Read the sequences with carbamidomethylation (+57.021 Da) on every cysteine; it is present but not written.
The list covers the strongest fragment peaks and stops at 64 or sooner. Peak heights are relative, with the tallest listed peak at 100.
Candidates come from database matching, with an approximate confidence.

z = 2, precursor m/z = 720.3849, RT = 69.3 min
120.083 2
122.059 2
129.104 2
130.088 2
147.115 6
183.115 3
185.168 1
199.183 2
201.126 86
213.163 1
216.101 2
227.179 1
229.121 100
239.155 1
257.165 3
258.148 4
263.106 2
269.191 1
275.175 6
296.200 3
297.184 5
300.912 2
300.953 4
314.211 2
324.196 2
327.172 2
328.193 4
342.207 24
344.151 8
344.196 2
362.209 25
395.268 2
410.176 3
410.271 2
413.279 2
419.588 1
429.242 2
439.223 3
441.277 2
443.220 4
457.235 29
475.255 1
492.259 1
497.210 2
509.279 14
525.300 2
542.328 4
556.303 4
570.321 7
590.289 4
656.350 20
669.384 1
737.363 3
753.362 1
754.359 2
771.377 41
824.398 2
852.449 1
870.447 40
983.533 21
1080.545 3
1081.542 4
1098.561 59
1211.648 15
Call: DLIDLVDFFSQK (very high, 99%)
Modifications: none; Molecular formula: C67H102N14O21; Mass error: +14.5 ppm; Explained intensity: 91%; Bond coverage: 10 of 11; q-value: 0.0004; Taxon: Carnobacterium divergens; Measured neutral mass: 1438.755 Da; Stretches of unproven order: D1-L2
Ions assigned:
120.083 2 F immonium
122.059 2 unknown
129.104 2 y1-H2O
130.088 2 y1-NH3
147.115 6 y1
183.115 3 unknown
185.168 1 int(LV-CO)
199.183 2 int(LI-CO)
201.126 86 a2
213.163 1 int(LV)
216.101 2 int(SQ)
227.179 1 int(LI)
229.121 100 b2
239.155 1 unknown
257.165 3 y2-H2O
258.148 4 y2-NH3
263.106 2 int(DF)
269.191 1 unknown
275.175 6 y2
296.200 3 unknown
297.184 5 unknown
300.912 2 unknown
300.953 4 unknown
314.211 2 a3
324.196 2 b3-H2O
327.172 2 unknown
328.193 4 int(DLV)
342.207 24 b3
344.151 8 unknown
344.196 2 y3-H2O
362.209 25 y3
395.268 2 unknown
410.176 3 int(DFF)
410.271 2 unknown
413.279 2 unknown
419.588 1 unknown
429.242 2 a4
439.223 3 b4-H2O
441.277 2 int(IDLV)
443.220 4 int(DLVD)
457.235 29 b4
475.255 1 unknown
492.259 1 unknown
497.210 2 int(DFFS)
509.279 14 y4
525.300 2 unknown
542.328 4 a5
556.303 4 unknown
570.321 7 b5
590.289 4 unknown
656.350 20 y5
669.384 1 b6
737.363 3 unknown
753.362 1 y6-H2O
754.359 2 unknown
771.377 41 y6
824.398 2 unknown
852.449 1 unknown
870.447 40 y7
983.533 21 y8
1080.545 3 y9-H2O
1081.542 4 y9-NH3
1098.561 59 y9
1211.648 15 y10

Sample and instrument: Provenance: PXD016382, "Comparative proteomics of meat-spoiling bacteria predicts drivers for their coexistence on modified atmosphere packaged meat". Sample details: material: bacterial cells; medium: meat simulation medium; time: exponential growth phase. The protease here was trypsin. Fragment spectra were generated by HCD and measured on Q Exactive HF-X.